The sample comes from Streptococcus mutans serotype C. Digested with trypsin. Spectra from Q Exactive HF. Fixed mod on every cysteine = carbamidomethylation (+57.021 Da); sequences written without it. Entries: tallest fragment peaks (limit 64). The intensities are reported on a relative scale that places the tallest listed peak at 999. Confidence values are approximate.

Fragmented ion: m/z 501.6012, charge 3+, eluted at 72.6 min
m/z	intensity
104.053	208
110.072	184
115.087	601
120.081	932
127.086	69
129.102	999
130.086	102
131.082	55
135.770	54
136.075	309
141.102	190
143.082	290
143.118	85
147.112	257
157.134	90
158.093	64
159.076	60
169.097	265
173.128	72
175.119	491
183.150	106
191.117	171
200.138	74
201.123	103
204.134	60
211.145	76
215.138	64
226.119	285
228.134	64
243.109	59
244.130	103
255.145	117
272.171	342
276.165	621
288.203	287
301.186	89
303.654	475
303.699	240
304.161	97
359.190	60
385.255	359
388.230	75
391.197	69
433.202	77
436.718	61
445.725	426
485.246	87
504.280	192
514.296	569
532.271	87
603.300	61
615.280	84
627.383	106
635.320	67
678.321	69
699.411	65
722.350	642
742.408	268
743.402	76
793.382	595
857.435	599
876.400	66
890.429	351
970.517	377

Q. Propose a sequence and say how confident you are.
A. AAFDKIDDLELPR
How sure: 0.99

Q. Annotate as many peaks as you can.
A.
115.087	a2
120.081	Imm-F
143.082	b2
158.093	y1-NH3
175.119	y1
255.145	y2-NH3
272.171	y2
385.255	y3
391.197	internal FDK
504.280	internal FDKI
514.296	y4
627.383	y5
742.408	y6
857.435	y7
876.400	b8
970.517	y8

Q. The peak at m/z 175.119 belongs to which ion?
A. At m/z 175.119: y1, corresponding to the last residue (R), charge 1+.

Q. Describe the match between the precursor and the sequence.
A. The deviation from the calculated m/z of 501.5998 is +2.7 ppm.

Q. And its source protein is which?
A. ABC transporter, membrane protein (SMU_248, Q8DW31), residues 25 to 37.

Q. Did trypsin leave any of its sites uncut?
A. 1, namely after K5.